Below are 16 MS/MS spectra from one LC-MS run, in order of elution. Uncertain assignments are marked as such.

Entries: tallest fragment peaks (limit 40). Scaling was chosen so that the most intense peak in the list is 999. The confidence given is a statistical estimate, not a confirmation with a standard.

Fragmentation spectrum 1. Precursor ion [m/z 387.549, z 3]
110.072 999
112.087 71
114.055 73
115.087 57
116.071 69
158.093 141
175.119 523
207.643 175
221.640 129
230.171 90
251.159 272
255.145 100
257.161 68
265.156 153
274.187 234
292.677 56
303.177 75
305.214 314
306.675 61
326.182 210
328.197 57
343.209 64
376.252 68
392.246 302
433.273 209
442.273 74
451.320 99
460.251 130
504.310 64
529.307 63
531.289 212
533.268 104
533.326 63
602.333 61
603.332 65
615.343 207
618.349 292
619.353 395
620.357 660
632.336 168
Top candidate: (tmtpro)-SHTAGEVR
Confidence: 0.90
Modifications: a TMTpro tag on the N-terminus
Theoretical neutral mass: 1159.6270 Da
Share of listed intensity explained: 48%
Organism: Arabidopsis thaliana
Precursor neutral mass: 1159.625 Da
Assigned peaks:
110.072 → imm. H
112.087 → imm. R-NH3
158.093 → y_1-NH3
175.119 → y_1
257.161 → y_2-NH3
265.156 → b_2++
274.187 → y_2
305.214 → cleaved tag
306.675 → b_3-H2O++
392.246 → b_1
460.251 → y_4
529.307 → b_2
531.289 → y_5
632.336 → y_6

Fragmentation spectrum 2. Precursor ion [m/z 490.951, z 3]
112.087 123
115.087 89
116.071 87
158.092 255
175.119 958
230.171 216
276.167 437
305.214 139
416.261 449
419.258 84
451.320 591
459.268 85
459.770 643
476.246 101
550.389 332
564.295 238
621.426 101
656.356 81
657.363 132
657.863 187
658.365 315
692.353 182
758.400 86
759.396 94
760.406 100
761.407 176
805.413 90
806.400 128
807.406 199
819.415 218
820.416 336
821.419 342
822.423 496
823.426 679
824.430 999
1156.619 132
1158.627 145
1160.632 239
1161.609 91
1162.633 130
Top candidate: (tmtpro)-EK(tmtpro)EAETR
Confidence: 0.60
Also possible: (tmtpro)-EEK(tmtpro)EATR [0.10]
More than one peptide fits the precursor and some of the fragments.
Precursor neutral mass: 1469.831 Da
Assigned peaks (first sequence):
112.087 → imm. R-NH3
158.092 → y_1-NH3
175.119 → y_1
276.167 → y_2
305.214 → cleaved tag
476.246 → y_4

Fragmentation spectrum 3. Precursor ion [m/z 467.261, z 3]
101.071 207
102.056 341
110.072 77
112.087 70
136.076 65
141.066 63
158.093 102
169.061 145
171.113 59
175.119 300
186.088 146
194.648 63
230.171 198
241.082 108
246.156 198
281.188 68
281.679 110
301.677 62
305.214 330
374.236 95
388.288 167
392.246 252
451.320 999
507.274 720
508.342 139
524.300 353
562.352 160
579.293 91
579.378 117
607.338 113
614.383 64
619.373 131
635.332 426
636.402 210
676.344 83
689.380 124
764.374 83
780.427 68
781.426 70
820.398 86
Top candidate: (tmtpro)-SDQEGQK(tmtpro)
Confidence: 0.95
Modifications: a TMTpro tag on the N-terminus and a TMTpro tag on K7
Theoretical neutral mass: 1398.7600 Da
Share of listed intensity explained: 61%
Organism: Arabidopsis thaliana
Precursor neutral mass: 1398.761 Da
Assigned peaks:
101.071 → imm. Q
102.056 → imm. E
158.093 → internal-GQ-CO
186.088 → internal-GQ
281.679 → y_2-NH3++
305.214 → cleaved tag
392.246 → b_1
451.320 → y_1
507.274 → b_2
562.352 → y_2-NH3
579.378 → y_2
607.338 → a_3
619.373 → y_3-NH3
635.332 → b_3
636.402 → y_3
764.374 → b_4

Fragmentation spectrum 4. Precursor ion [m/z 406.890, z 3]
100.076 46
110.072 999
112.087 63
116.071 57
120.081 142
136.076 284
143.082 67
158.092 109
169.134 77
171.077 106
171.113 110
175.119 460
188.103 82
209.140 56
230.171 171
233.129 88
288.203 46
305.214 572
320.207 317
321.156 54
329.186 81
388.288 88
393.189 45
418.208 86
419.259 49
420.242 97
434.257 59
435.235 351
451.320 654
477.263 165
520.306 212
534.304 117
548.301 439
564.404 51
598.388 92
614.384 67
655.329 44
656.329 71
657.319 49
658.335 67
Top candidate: (tmtpro)-DGAHVPYR
Confidence: 0.90
Modifications: a TMTpro tag on the N-terminus
Theoretical neutral mass: 1217.6478 Da
Share of listed intensity explained: 59%
Precursor neutral mass: 1217.648 Da
Assigned peaks:
110.072 → imm. H
112.087 → imm. R-NH3
136.076 → imm. Y
158.092 → y_1-NH3
175.119 → y_1
305.214 → cleaved tag
321.156 → y_2-NH3
418.208 → y_3-NH3
420.242 → b_1
435.235 → y_3
477.263 → b_2
520.306 → a_3
534.304 → y_4
548.301 → b_3

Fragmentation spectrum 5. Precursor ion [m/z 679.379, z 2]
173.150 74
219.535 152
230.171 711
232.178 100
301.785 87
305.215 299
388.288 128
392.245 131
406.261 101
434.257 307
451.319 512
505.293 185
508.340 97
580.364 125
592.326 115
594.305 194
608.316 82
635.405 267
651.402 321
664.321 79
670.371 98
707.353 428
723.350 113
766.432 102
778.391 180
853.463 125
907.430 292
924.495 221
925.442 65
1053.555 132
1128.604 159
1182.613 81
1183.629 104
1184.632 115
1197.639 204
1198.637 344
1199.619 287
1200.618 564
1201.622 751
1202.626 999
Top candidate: (tmtpro)-EASDAEK(tmtpro)
Confidence: 0.95
Modifications: a TMTpro tag on the N-terminus and a TMTpro tag on K7
Theoretical neutral mass: 1356.7382 Da
Share of listed intensity explained: 36%
Precursor neutral mass: 1356.743 Da
Assigned peaks:
305.215 → cleaved tag
406.261 → a_1
434.257 → b_1
451.319 → y_1
505.293 → b_2
580.364 → y_2
592.326 → b_3
651.402 → y_3
670.371 → parent-H2O++
707.353 → b_4
766.432 → y_4
778.391 → b_5
853.463 → y_5
907.430 → b_6
924.495 → y_6

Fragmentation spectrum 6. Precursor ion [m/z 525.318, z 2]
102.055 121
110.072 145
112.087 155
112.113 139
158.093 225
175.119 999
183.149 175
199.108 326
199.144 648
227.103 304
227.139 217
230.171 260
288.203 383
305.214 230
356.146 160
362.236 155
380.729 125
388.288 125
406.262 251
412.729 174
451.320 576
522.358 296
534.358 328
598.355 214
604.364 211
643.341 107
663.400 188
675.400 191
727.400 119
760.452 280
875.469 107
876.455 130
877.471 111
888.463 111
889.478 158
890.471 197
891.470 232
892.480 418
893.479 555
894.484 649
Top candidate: (tmtpro)-EVAAVTR
Confidence: 0.25
Also possible: (tmtpro)-EGLATVR [0.05]
More than one peptide fits the precursor and some of the fragments.
Precursor neutral mass: 1048.621 Da
Assigned peaks (first sequence):
102.055 → imm. E
112.087 → imm. R-NH3
158.093 → y_1-NH3
175.119 → y_1
305.214 → cleaved tag
406.262 → a_1
604.364 → b_3
675.400 → b_4

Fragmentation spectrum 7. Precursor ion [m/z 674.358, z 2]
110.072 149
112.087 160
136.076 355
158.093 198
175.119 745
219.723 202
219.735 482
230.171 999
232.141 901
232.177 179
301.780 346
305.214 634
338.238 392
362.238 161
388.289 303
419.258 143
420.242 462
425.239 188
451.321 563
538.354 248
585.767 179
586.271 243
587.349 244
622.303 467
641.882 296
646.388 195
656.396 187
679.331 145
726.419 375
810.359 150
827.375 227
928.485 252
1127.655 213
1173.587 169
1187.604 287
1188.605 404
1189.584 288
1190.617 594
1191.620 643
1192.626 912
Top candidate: (tmtpro)-DSDGMSK(tmtpro)
Confidence: 0.65
Precursor neutral mass: 1346.701 Da
Assigned peaks:
305.214 → cleaved tag
420.242 → b_1
451.321 → y_1
538.354 → y_2
622.303 → b_3
679.331 → b_4
726.419 → y_4
810.359 → b_5
928.485 → y_6

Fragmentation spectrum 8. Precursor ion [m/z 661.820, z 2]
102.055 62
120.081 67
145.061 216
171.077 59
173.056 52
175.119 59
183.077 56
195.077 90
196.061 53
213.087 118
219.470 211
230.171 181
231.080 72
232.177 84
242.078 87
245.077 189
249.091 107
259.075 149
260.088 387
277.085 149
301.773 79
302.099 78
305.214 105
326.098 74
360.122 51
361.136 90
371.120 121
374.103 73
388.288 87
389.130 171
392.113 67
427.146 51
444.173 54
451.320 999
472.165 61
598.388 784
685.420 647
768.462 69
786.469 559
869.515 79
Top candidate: none found
Precursor neutral mass: 1321.625 Da

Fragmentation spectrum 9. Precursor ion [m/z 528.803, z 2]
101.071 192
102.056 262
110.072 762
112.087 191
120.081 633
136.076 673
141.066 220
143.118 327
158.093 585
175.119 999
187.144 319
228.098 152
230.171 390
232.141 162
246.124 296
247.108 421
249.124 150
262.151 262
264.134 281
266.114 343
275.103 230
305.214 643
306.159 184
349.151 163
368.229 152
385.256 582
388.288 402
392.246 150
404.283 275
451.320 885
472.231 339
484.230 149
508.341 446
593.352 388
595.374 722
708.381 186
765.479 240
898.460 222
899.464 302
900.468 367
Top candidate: no peptide assigned
Precursor neutral mass: 1055.591 Da

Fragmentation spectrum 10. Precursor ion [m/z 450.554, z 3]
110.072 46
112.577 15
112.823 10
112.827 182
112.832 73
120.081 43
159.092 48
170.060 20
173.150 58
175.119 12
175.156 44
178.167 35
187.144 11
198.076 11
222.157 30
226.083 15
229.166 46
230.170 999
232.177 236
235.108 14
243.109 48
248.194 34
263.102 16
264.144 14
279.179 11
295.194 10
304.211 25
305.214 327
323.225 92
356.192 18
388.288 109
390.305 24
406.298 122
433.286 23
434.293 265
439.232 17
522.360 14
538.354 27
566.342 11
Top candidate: unknown
Precursor neutral mass: 1348.640 Da

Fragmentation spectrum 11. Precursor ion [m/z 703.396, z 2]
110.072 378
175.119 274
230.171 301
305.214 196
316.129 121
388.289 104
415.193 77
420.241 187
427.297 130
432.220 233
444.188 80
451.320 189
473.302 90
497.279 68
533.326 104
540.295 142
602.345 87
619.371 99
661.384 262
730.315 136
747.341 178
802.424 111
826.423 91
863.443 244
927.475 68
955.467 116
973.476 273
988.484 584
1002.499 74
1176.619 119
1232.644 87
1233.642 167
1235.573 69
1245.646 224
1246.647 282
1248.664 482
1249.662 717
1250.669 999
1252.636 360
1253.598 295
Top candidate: (tmtpro)-VDSYGEK(tmtpro)
Confidence: 0.20
Also possible: (tmtpro)-SAEEYAK(tmtpro) [0.05]
More than one peptide fits the precursor and some of the fragments.
Precursor neutral mass: 1404.777 Da
Assigned peaks (first sequence):
305.214 → cleaved tag
451.320 → y_1
619.371 → y_3-H2O
826.423 → b_5
927.475 → a_6
955.467 → b_6
1002.499 → y_6

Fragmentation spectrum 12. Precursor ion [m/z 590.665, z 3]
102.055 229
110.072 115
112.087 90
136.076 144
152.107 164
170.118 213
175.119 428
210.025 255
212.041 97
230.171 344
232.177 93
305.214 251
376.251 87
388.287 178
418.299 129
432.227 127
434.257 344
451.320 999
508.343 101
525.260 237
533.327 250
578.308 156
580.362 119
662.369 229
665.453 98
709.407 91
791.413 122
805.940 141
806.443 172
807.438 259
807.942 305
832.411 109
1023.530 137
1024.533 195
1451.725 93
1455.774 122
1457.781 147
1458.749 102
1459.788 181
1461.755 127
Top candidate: (tmtpro)-ASDRDVLEEK(tmtpro)
Confidence: 0.75
Precursor neutral mass: 1768.973 Da
Assigned peaks:
102.055 → imm. E
112.087 → imm. R-NH3
305.214 → cleaved tag
376.251 → b_1
451.320 → y_1
578.308 → b_3
580.362 → y_2
709.407 → y_3
832.411 → b_5-NH3

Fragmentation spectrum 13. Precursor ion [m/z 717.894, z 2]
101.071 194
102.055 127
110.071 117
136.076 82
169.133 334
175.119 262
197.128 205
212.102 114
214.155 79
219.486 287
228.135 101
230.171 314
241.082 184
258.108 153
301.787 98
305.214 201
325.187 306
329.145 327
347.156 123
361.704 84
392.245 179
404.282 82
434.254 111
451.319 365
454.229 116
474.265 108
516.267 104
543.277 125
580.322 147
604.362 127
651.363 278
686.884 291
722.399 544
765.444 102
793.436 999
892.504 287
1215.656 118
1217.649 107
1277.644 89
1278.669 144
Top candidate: (tmtpro)-SSTAAAVPVQEA
Confidence: 0.90
Modifications: a TMTpro tag on the N-terminus
Theoretical neutral mass: 1433.7687 Da
Share of listed intensity explained: 50%
Precursor neutral mass: 1433.773 Da
Assigned peaks:
101.071 → imm. Q
102.055 → imm. E
305.214 → cleaved tag
325.187 → internal-PVQ
329.145 → y_3-H2O
347.156 → y_3
392.245 → b_1
454.229 → internal-PVQE
543.277 → y_5
580.322 → b_3
651.363 → b_4
722.399 → b_5
765.444 → a_6
793.436 → b_6
892.504 → b_7

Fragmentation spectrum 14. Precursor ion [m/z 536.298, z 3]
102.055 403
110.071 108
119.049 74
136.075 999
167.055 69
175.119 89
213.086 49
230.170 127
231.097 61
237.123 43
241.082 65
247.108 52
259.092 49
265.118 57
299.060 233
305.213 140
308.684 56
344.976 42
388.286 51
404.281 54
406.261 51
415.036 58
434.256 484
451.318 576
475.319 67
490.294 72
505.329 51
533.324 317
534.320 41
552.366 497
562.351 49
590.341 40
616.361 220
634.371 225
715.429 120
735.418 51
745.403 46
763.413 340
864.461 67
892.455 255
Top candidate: (tmtpro)-EVTEEYTK(tmtpro)
Confidence: 0.98
Modifications: a TMTpro tag on the N-terminus and a TMTpro tag on K8
Theoretical neutral mass: 1605.8747 Da
Share of listed intensity explained: 81%
Precursor neutral mass: 1605.872 Da
Assigned peaks:
102.055 → imm. E
136.075 → imm. Y
213.086 → internal-TE-H2O
231.097 → internal-TE
237.123 → internal-YT-CO
241.082 → internal-EE-H2O
247.108 → internal-YT-H2O
259.092 → internal-EE
265.118 → internal-YT
305.213 → cleaved tag
406.261 → a_1
434.256 → b_1
451.318 → y_1
505.329 → a_2
533.324 → b_2
552.366 → y_2
616.361 → b_3-H2O
634.371 → b_3
715.429 → y_3
735.418 → a_4
745.403 → b_4-H2O
763.413 → b_4
864.461 → a_5
892.455 → b_5

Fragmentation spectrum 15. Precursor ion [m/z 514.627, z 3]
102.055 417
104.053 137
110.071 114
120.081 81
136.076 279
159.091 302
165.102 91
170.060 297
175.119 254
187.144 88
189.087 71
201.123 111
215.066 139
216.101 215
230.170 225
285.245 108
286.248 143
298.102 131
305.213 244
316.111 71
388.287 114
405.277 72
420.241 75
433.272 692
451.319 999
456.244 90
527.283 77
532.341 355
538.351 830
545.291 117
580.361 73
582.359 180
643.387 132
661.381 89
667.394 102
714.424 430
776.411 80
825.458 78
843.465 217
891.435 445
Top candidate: (tmtpro)-QVEDDISK(tmtpro)
Confidence: 0.98
Modifications: a TMTpro tag on the N-terminus and a TMTpro tag on K8
Theoretical neutral mass: 1540.8594 Da
Share of listed intensity explained: 49%
Precursor neutral mass: 1540.859 Da
Assigned peaks:
102.055 → imm. E
201.123 → internal-IS
305.213 → cleaved tag
405.277 → a_1
433.272 → b_1
451.319 → y_1
532.341 → b_2
538.351 → y_2
661.381 → b_3
776.411 → b_4
891.435 → b_5

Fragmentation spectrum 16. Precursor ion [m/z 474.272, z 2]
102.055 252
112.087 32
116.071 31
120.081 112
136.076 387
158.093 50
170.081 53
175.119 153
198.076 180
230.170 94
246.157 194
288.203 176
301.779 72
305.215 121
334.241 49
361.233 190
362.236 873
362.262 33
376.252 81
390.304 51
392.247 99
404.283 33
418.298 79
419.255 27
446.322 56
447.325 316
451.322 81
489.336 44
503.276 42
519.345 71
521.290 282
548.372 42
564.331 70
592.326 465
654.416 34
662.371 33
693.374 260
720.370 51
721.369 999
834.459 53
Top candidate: unidentified
Precursor neutral mass: 946.529 Da

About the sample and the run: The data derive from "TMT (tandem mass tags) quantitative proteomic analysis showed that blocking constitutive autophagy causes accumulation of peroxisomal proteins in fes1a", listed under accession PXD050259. The material is from Arabidopsis thaliana. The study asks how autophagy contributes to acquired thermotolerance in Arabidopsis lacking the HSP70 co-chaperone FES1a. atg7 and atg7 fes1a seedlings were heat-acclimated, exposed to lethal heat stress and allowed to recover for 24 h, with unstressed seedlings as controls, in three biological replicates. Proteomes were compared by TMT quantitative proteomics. Sample conditions: material: seedlings; medium: MS solid medium. Protease for the digest: trypsin. Fragment spectra were generated by HCD and measured on Q Exactive HF.